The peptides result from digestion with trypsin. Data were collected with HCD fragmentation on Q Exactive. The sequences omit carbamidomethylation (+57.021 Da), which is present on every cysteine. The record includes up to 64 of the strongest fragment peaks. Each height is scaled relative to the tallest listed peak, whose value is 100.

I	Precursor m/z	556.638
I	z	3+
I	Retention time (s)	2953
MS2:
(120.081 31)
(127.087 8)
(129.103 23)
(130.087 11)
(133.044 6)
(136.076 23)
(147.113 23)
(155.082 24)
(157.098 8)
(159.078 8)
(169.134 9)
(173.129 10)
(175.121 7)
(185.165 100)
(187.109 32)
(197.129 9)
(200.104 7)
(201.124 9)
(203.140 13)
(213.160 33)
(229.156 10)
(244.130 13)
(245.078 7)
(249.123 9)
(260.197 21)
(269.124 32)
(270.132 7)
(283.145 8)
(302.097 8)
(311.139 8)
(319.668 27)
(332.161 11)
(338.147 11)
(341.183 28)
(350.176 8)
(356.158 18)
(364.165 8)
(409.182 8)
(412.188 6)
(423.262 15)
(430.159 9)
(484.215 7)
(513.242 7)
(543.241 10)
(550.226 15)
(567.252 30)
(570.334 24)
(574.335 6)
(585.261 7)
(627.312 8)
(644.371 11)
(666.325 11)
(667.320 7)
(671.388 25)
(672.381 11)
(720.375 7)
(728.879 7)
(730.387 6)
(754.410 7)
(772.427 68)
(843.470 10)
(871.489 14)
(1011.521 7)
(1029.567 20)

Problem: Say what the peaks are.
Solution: 120.081: immonium F, 127.087: int. PG-28, 129.103: y1-18, 130.087: y1-17, 136.076: immonium Y, 147.113: y1, 155.082: int. PG, 159.078: int. SA, 169.134: int. VP-28, 173.129: int. TV-28, 185.165: a2, 197.129: int. VP, 201.124: int. TV, 213.160: b2, 249.123: int. TF, 260.197: y2, 269.124: int. PGN, 283.145: int. FY-28, 311.139: int. FY, 356.158: int. PGNS, 412.188: int. TFY, 423.262: y3, 484.215: int. PGNSAG, 570.334: y4, 754.410: y6-18, 772.427: y6, 871.489: y7, 1029.567: y9

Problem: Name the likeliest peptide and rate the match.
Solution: LVPGNSAGTVTTFYLK
ID confidence: 0.99

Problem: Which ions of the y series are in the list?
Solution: y1, y2, y3, y4, y6, y7 and y9.